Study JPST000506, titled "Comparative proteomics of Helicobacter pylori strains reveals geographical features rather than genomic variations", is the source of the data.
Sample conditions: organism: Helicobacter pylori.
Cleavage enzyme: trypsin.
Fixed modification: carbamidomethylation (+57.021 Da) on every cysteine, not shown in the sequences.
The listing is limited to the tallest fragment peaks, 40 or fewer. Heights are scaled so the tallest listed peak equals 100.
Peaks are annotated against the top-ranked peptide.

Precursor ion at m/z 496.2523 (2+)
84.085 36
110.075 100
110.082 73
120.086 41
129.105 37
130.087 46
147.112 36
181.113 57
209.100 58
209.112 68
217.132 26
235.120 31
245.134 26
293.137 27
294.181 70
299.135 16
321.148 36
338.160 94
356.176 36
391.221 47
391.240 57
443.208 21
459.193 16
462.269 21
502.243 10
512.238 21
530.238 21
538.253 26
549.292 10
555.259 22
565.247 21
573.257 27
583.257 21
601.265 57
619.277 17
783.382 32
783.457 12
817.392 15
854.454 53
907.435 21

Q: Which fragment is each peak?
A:
y1-NH3: 130.087
y1: 147.112
b2: 209.100
y2: 294.181
b3-H2O: 338.160
b3: 356.176
y3: 391.240
b4: 443.208
y4: 462.269
a5: 502.243
b5: 530.238
y5: 549.292
b6-H2O: 583.257
b6: 601.265
y8: 854.454

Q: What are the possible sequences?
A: HAFSSAPFK - 0.99

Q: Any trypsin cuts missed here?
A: It has none.

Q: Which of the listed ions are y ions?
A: y1, y2, y3, y4, y5 and y8.

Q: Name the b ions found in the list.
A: b2, b3, b4, b5 and b6.